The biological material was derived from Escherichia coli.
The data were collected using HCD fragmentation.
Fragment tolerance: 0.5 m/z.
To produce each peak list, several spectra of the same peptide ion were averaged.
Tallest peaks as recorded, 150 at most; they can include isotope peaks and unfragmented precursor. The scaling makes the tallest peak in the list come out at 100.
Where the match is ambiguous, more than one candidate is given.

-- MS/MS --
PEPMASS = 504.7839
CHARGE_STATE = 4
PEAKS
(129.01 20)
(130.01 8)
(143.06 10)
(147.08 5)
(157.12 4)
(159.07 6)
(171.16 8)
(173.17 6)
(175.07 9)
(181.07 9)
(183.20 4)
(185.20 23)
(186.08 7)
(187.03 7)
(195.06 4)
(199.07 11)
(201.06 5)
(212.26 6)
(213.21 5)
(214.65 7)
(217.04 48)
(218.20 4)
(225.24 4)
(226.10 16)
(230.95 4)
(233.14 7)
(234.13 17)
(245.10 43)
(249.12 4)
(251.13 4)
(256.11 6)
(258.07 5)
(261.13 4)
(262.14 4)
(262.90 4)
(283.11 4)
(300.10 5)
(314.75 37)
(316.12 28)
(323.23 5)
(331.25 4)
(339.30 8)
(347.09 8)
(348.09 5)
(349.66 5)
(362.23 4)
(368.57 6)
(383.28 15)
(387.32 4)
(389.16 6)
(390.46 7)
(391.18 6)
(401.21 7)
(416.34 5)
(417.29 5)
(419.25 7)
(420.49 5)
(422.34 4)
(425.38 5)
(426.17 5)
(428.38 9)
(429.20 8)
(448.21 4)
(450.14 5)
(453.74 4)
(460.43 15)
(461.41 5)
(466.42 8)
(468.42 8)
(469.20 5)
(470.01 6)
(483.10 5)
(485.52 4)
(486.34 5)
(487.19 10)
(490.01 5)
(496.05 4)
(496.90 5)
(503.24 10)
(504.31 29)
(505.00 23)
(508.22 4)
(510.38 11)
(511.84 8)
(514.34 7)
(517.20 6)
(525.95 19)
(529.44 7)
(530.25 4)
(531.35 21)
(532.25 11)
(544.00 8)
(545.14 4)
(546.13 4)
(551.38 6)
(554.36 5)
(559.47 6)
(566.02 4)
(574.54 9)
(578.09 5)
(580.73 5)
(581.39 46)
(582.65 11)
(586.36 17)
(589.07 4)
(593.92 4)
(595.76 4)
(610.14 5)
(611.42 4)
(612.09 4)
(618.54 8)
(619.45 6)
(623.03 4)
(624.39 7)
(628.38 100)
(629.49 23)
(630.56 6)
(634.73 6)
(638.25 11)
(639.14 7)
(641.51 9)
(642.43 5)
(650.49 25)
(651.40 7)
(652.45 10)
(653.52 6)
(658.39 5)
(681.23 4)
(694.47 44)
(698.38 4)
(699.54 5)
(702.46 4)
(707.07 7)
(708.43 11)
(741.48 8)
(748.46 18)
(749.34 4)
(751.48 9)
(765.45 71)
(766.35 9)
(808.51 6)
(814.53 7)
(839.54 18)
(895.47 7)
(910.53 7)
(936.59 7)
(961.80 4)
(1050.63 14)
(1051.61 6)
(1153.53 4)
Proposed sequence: KHLSWVGQNPQLPAATLR (very high, 99%)
Mods: none
Calculated monoisotopic mass: 2015.1065 Da
Share of listed intensity explained: 22%
Source protein: Glutathione/L-cysteine transport system ATP-binding/permease protein CydD (cydD, P29018)
Species: Escherichia coli
Identified fragments:
imm W: 159.07
y1: 175.07
y6(2+): 314.75
y4: 460.43
y4 iso1: 461.41
b4: 466.42
b9(2+): 525.95
y5: 531.35
b10(2+): 574.54
y6: 628.38
y6 iso1: 629.49
b11(2+): 638.25
b5: 652.45
y7: 741.48
b6: 751.48
b7: 808.51
b8: 936.59
b9: 1050.63
b9 iso1: 1051.61